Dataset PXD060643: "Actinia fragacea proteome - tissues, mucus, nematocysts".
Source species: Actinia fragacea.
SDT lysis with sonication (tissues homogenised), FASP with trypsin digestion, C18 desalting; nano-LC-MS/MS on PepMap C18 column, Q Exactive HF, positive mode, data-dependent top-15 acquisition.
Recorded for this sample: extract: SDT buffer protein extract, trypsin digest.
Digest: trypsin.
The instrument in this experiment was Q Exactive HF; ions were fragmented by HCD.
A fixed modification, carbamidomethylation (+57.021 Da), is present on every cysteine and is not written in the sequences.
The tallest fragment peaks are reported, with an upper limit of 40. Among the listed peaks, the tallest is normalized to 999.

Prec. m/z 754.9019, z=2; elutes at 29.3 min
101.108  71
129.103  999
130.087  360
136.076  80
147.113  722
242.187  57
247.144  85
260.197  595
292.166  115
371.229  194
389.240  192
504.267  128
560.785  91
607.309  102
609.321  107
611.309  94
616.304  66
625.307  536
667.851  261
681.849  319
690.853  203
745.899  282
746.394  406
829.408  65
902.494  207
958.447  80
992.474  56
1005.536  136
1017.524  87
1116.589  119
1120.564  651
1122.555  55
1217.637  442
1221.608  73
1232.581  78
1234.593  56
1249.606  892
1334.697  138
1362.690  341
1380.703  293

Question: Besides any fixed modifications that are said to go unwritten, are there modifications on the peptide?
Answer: The answer is no.

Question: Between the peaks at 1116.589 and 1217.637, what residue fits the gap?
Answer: The peaks are 101.048 apart, matching threonine (T) with residue mass 101.048.

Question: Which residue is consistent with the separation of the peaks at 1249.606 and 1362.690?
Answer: The gap amounts to 113.084; the matching residue is leucine or isoleucine (L/I) at residue mass 113.084.

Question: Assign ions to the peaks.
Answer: 101.108 is a1, 129.103 is y1-H2O, 130.087 is y1-NH3, 136.076 is Imm-Y, 147.113 is y1, 242.187 is y2-H2O, 260.197 is y2, 292.166 is b2, 371.229 is y3-H2O, 389.240 is y3, 504.267 is y4, 560.785 is b9²⁺, 607.309 is b5, 609.321 is y10²⁺, 616.304 is b10-H2O²⁺, 625.307 is b10²⁺, 681.849 is b11²⁺, 690.853 is y11²⁺, 745.899 is precursor-H2O²⁺, 746.394 is y6, 902.494 is y7, 1005.536 is b8, 1017.524 is y8, 1116.589 is y9, 1120.564 is b9, 1217.637 is y10, 1221.608 is a10, 1232.581 is b10-NH3, 1249.606 is b10, 1334.697 is a11, 1362.690 is b11, 1380.703 is y11

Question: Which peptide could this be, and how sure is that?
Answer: KYTVDRLEDEIK (99%)

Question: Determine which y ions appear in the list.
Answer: y1, y2, y3, y4, y6, y7, y8, y9, y10 and y11.